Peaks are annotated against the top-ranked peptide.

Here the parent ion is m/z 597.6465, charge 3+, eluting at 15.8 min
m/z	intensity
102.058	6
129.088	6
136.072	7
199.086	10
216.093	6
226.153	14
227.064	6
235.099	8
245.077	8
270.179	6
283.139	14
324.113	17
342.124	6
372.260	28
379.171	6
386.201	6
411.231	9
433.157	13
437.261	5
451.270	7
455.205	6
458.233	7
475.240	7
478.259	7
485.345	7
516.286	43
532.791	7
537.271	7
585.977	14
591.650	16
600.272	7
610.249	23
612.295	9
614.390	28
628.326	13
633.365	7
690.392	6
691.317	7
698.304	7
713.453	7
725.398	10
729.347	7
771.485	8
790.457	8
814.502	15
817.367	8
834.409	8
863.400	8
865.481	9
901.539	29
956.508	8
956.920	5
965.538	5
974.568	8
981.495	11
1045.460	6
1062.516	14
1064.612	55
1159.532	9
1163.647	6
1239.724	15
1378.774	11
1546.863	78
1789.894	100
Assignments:
102.058  a1
216.093  internal-NT
226.153  internal-PK
227.064  b2-H2O
245.077  b2
283.139  internal-PAN
324.113  b3-H2O
342.124  b3
372.260  y3
386.201  internal-ANTV
451.270  y8^2
485.345  y4
516.286  y14^3
532.791  y9^2
591.650  p-H2O^3
610.249  b6-H2O
614.390  y5
713.453  y6
725.398  y13^2
814.502  y7
901.539  y8
1064.612  y9
1159.532  b11-H2O
1163.647  y10
1378.774  y12
1546.863  y14
Call: EDPANTVYSTVEIPKK (very strong)
Modifications: none | Theoretical neutral mass: 1789.9098 Da | Intensity explained: 54% | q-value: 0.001 | From protein: SLAM family member 7 (SLAMF7, Q9NQ25)

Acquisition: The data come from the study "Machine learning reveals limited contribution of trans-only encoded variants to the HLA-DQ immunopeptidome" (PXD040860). Sample source (organism): Homo sapiens. Conditions of this sample: run type: fraction series; strain: IHW09093; material: HLA-homozygous B lymphoblastoid cells; medium: RPMI with 15% fetal bovine serum and sodium pyruvate; extract: HLA-DQ-bound peptides (SPVL3 antibody affinity eluate); fraction: RP-HPLC fraction 19. Measurement was carried out with no protease digestion. Measurements were performed with TripleTOF 5600 as the instrument.